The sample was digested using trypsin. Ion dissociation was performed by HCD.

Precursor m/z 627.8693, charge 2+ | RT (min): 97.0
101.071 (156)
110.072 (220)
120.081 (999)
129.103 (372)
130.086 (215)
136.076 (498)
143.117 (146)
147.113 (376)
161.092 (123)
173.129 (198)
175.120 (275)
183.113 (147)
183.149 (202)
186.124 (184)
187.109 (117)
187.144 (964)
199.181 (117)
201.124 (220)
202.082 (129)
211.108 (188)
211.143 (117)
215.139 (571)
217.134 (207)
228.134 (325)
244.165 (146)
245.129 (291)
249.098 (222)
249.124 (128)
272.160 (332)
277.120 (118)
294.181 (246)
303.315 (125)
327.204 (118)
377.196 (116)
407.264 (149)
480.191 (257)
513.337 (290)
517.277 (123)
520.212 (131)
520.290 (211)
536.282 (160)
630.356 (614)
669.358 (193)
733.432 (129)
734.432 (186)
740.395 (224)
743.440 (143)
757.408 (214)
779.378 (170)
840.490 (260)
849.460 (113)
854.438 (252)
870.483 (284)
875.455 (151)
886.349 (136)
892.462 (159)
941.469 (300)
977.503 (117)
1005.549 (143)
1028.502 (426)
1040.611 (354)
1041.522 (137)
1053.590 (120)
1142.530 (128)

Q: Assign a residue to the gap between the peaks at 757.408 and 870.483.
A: The residue matching the gap of 113.075 is leucine or isoleucine (L/I), residue mass 113.084.

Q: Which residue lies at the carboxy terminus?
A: Lysine, K.

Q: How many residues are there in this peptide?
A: 12 residues in total.

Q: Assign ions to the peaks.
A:
* 147.113 = y1+ +K
* 513.337 = y5+
* 757.408 = y7+ +ED
* 870.483 = y8+ +I
* 215.139 = b2+ +TL
* 272.160 = b3+ +G
* 129.103 = y1-H2O+
* 130.086 = y1-NH3+
* 187.144 = a2+
* 244.165 = a3+

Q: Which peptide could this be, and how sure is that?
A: {"TLGIIEDPVGIK": "near certain, 99%"}

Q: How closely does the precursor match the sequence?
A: Theoretical m/z 627.8688; mass error +0.8 ppm.

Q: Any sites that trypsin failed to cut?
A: Missed cleavages: none.

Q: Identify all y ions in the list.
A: y1, y5, y7 and y8.